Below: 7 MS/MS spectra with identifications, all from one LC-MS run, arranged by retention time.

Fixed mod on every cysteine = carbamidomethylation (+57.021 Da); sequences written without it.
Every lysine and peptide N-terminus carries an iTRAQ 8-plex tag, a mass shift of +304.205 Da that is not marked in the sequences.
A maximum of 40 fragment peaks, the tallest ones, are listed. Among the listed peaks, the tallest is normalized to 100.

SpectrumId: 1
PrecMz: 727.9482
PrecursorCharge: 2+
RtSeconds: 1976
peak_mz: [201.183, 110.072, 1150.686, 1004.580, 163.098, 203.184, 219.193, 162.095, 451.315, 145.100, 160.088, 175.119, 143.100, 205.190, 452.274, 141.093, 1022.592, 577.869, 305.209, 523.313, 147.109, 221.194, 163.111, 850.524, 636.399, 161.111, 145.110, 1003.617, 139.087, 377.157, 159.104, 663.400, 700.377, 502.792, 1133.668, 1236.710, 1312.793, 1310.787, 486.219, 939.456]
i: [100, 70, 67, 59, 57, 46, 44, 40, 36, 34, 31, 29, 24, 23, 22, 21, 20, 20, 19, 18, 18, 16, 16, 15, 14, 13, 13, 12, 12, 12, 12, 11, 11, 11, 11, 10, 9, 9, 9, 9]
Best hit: FAIRPDK
Probability: 0.90
Bonds covered: 5 of 6; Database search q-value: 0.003; Protein match: NADH-cytochrome b5 reductase 3 (CYB5R3, P00387); Organism: Homo sapiens
Peak labels: b6 (1004.580), y1 (451.315), b1 (452.274), whole tag (305.209), b2 (523.313), b3 (636.399), y6 (1003.617), y3 (663.400), b6++ (502.792)

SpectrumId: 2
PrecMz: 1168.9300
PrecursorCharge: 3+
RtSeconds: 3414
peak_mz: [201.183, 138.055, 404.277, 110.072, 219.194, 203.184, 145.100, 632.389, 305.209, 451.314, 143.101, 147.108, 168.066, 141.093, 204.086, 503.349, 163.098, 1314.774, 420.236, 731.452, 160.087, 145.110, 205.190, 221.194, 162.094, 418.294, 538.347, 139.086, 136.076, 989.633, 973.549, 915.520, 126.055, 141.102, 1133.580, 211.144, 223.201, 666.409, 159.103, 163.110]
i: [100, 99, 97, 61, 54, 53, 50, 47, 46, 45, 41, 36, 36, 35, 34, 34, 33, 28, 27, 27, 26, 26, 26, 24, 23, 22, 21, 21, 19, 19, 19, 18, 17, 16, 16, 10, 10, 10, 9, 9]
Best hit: VVEVNQYANECAEENHPDLPLIQSK
Probability: 0.90
Bonds covered: 10 of 24; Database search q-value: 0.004; Protein match: Spectrin alpha chain, erythrocytic 1 (SPTA1, P02549); Organism: Homo sapiens
Peak labels: b1 (404.277), imm. H (110.072), b3 (632.389), whole tag (305.209), y1 (451.314), b2 (503.349), y9 (1314.774), b4 (731.452), y2 (538.347), imm. Y (136.076), y6 (989.633), b6 (973.549), y3 (666.409)

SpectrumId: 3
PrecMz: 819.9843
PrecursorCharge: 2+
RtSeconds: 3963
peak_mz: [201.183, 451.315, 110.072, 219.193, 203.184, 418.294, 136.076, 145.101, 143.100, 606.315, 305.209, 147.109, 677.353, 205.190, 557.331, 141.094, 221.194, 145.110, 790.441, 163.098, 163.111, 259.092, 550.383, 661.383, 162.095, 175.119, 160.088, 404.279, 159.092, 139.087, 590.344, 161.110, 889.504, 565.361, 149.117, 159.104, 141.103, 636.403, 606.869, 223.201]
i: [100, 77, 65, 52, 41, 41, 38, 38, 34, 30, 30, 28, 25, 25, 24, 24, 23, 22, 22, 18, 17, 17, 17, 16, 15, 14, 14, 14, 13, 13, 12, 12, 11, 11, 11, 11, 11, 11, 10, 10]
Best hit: WDAIVAEVK
Probability: 0.99
Bonds covered: 6 of 8; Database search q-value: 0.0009; Protein match: Utrophin (UTRN, P46939); Organism: Homo sapiens
Peak labels: y1 (451.315), b2 (606.315), whole tag (305.209), b3 (677.353), b4 (790.441), y2 (550.383), imm. W (159.092), b5 (889.504)

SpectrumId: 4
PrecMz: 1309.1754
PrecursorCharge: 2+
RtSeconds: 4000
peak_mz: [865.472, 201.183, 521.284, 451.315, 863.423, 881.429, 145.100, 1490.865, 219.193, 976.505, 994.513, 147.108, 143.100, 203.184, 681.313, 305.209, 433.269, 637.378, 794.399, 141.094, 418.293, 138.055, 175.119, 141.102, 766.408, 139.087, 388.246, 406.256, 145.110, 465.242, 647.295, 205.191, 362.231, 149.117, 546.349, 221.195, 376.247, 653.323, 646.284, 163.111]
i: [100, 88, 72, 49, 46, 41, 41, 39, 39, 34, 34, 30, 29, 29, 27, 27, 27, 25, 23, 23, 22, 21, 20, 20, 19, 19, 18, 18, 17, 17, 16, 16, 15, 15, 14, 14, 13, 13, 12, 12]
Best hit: TDCLSLPSFENAIPMGEK
Probability: 0.99
Bonds covered: 9 of 17; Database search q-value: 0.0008; Protein match: Complement factor H (CFH, P08603); Organism: Homo sapiens
Peak labels: y5 (865.472), b2 (521.284), y1 (451.315), b5-H2O (863.423), b5 (881.429), b6-H2O (976.505), b6 (994.513), b3 (681.313), whole tag (305.209), y3 (637.378), b4 (794.399), a4 (766.408), b1 (406.256), a3 (653.323), PSFENA internal (646.284)

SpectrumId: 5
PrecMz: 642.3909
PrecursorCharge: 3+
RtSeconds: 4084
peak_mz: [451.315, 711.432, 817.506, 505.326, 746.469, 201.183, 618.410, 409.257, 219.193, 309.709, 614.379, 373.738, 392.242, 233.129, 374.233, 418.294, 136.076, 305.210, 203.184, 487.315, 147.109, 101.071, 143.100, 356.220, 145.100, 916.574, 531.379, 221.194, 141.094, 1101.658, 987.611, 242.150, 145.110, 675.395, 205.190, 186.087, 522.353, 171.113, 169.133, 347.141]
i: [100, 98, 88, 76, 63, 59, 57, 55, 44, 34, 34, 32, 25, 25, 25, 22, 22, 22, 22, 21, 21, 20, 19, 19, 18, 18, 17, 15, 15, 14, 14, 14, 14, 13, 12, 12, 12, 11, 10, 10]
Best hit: SLLQAVANLPYK
Probability: 0.99
Bonds covered: 11 of 11; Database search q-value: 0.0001; Protein match: Collagen alpha-1(XII) chain (COL12A1, Q99715); Organism: Homo sapiens
Peak labels: y1 (451.315), y3 (711.432), b5 (817.506), b2 (505.326), b4 (746.469), b3 (618.410), y2 (614.379), b1 (392.242), imm. Y (136.076), whole tag (305.210), b2-H2O (487.315), imm. Q (101.071), y3++ (356.220), b6 (916.574), b8 (1101.658), b7 (987.611), LQ internal (242.150), AN internal (186.087), AV internal (171.113)

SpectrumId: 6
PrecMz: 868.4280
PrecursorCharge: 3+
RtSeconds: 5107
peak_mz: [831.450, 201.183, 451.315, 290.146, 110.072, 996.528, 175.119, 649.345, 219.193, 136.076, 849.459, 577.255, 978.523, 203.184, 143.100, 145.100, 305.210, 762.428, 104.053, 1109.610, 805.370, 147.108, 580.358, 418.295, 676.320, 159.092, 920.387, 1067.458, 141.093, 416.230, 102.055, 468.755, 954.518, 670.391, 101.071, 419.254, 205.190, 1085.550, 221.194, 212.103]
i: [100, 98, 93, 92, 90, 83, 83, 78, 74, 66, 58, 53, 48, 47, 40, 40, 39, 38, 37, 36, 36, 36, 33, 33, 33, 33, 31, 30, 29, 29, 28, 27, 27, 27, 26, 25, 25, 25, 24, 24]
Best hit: NTEISFILGQEFDEVTADDR
Probability: 0.99
Bonds covered: 13 of 19; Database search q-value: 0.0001; Protein match: Fatty acid-binding protein, adipocyte (FABP4, P15090); Organism: Homo sapiens
Peak labels: b5-H2O (831.450), y2 (290.146), b6 (996.528), y1 (175.119), b3 (649.345), b5 (849.459), y5 (577.255), b6-H2O (978.523), whole tag (305.210), b4 (762.428), b7 (1109.610), y7 (805.370), y6 (676.320), y8 (920.387), y9 (1067.458), imm. E (102.055), imm. Q (101.071), b1 (419.254)

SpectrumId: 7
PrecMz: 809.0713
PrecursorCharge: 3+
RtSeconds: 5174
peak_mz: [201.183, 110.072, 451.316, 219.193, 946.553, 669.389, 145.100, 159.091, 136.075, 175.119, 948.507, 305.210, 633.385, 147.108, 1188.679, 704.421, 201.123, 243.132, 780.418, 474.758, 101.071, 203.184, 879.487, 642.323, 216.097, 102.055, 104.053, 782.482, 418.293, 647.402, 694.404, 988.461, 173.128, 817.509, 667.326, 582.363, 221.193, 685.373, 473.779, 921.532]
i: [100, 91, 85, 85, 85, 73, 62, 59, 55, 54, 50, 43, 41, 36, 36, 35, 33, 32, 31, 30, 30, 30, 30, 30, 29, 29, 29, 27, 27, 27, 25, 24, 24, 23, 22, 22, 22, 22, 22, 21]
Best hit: MGSSLVSIESAAESSFLSYR
Probability: 0.90
Bonds covered: 6 of 19; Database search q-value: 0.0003; Protein match: Macrophage mannose receptor 1 (MRC1, P22897); Organism: Homo sapiens
Peak labels: imm. Y (136.075), y1 (175.119), b7-H2O (948.507), whole tag (305.210), b5 (780.418), b6 (879.487), imm. E (102.055), imm. M (104.053), y8 (988.461), b4 (667.326), y5 (685.373)
Another precursor seems to contribute: TLQGLEIELQSQLSMK/3 at m/z 809.47, with y1 (451.316), b3 (647.402), y3 (669.389), b4 (704.421), b5 (817.509), b8 (1188.679)

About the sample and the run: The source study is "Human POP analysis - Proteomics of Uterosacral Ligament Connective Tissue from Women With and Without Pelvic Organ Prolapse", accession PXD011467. Taxon: Homo sapiens. Sample conditions: material: uterosacral ligament connective tissue. Cleavage enzyme: trypsin. Data were collected on Q Exactive.